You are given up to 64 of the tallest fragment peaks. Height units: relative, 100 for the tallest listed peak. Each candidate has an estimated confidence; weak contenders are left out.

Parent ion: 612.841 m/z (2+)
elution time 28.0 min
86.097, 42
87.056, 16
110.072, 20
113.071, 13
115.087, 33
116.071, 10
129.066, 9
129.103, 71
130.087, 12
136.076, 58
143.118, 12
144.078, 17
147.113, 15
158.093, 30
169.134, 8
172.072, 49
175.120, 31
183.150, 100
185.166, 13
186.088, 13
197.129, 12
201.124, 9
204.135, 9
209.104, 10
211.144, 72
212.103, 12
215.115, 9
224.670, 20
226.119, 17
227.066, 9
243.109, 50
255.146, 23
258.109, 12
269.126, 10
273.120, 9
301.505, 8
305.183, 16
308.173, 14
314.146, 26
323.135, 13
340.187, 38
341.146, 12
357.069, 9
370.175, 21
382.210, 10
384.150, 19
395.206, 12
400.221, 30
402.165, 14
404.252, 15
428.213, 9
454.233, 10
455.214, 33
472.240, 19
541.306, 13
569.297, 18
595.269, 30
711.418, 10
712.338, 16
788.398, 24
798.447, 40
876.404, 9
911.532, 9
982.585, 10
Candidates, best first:
* [Carbamidomethyl]-GGAALSVAHVTGK (confidence 65%)
Neutral mass: 1223.667 Da
Assignments:
86.097, 42 (imm L/I)
87.056, 16 (a1+)
110.072, 20 (imm H)
113.071, 13 (?)
115.087, 33 (?)
116.071, 10 (?)
129.066, 9 (?)
129.103, 71 (y1-H2O+)
130.087, 12 (y1-NH3+)
136.076, 58 (?)
143.118, 12 (?)
144.078, 17 (a2+)
147.113, 15 (y1+)
158.093, 30 (?)
169.134, 8 (?)
172.072, 49 (b2+)
175.120, 31 (?)
183.150, 100 (?)
185.166, 13 (?)
186.088, 13 (?)
197.129, 12 (?)
201.124, 9 (?)
204.135, 9 (y2+)
209.104, 10 (?)
211.144, 72 (?)
212.103, 12 (?)
215.115, 9 (a3+)
224.670, 20 (?)
226.119, 17 (?)
227.066, 9 (?)
243.109, 50 (b3+)
255.146, 23 (?)
258.109, 12 (?)
269.126, 10 (?)
273.120, 9 (?)
301.505, 8 (?)
305.183, 16 (y3+)
308.173, 14 (int VAH)
314.146, 26 (b4+)
323.135, 13 (?)
340.187, 38 (?)
341.146, 12 (?)
357.069, 9 (?)
370.175, 21 (?)
382.210, 10 (?)
384.150, 19 (?)
395.206, 12 (int SVAH)
400.221, 30 (?)
402.165, 14 (?)
404.252, 15 (y4+)
428.213, 9 (?)
454.233, 10 (?)
455.214, 33 (?)
472.240, 19 (?)
541.306, 13 (y5+)
569.297, 18 (?)
595.269, 30 (?)
711.418, 10 (y7+)
712.338, 16 (?)
788.398, 24 (?)
798.447, 40 (y8+)
876.404, 9 (?)
911.532, 9 (y9+)
982.585, 10 (?)

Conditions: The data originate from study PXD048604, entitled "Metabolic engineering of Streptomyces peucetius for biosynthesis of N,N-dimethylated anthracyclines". Species: Streptomyces peucetius subsp. caesius. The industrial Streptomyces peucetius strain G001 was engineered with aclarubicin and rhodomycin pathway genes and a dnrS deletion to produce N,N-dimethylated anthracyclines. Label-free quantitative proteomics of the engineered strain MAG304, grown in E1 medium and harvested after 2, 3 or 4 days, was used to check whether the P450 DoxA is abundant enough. Protease used: trypsin. Instrument = Q Exactive HF; fragmentation = HCD.